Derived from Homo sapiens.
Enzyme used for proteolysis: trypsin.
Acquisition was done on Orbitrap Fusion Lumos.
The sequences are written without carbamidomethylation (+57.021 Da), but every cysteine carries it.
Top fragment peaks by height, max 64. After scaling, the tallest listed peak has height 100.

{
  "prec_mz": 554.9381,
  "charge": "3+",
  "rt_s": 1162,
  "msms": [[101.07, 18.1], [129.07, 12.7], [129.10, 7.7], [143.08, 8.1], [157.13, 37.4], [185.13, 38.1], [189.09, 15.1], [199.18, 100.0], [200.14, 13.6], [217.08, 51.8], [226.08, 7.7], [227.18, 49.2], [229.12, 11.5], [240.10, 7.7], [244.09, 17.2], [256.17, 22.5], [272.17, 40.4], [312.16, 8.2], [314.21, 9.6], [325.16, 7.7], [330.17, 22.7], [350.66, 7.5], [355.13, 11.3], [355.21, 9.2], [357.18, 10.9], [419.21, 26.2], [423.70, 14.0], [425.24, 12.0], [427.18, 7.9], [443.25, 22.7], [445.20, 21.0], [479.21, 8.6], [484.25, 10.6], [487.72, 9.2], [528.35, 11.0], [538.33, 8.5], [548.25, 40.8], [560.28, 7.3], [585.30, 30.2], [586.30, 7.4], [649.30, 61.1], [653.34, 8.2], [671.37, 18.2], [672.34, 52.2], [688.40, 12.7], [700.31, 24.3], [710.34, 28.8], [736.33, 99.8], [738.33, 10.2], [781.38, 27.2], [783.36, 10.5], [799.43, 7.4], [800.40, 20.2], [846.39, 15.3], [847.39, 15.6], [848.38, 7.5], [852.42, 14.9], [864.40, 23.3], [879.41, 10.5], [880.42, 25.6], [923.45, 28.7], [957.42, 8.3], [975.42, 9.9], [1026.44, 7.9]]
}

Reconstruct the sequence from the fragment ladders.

Neutral mass 1661.792 Da (precursor m/z 554.9381, 3+).

The y series is read from the C-terminus and starts from water plus a proton (19.018):
y2 272.17: +253.15 = possibly P + R
y3 419.21: +147.04 = M(+15.99)
y4 548.25: +129.04 = E
y5 649.30: +101.05 = T
y6 736.33: +87.03 = S
y7 864.40: +128.07 = Q
The gap from the last y ion to the whole peptide (MH+) is 798.40, which corresponds to a gap of unknown composition

b series, read from the N-terminus, beginning at a proton (1.007):
b2 227.18: +226.17 = maybe L/I + L/I
b3 314.21: +87.03 = S
b4 443.25: +129.04 = E
b6 671.37: +228.12 = possibly D + L/I, or E + V
b7 799.43: +128.06 = Q

These singly charged ions give only part of the sequence: (226.17 Da)SE(228.12 Da)QQSTEM(ox)(253.15 Da).

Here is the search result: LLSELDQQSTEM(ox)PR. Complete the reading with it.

226.17 Da is LL, whose residues add up to 226.168.
228.12 Da is LD, whose residues add up to 228.111.
253.15 Da is PR, whose residues add up to 253.154.
Peptide mass: 1661.793 Da (calculated).

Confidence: confident
Peaks accounted for: 199.18 is a2+, 736.33 is y6+, 649.30 is y5+, 672.34 is y6-CH4SO+, 217.08 is internal SE, 227.18 is b2+, 548.25 is y4+, 272.17 is y2+, 585.30 is y5-CH4SO+, 419.21 is y3+, 864.40 is y7+, 330.17 is internal LSE, 443.25 is b4+, 445.20 is internal SELD, 800.40 is y7-CH4SO+, 671.37 is b6+, 101.07 is imm. Q, 244.09 is internal DQ, 847.39 is y7-H2O+ isotope, 846.39 is y7-H2O+, 189.09 is internal ST, 423.70 is y7-H2O++, 425.24 is b4-H2O+, 229.12 is internal LD, 357.18 is internal LDQ, 484.25 is y4-CH4SO+, 975.42 is y8-NH3+, 314.21 is b3+, 355.21 is y3-CH4SO+, 538.33 is b5-H2O+, 312.16 is internal LSE-H2O, 325.16 is y5++, 799.43 is b7+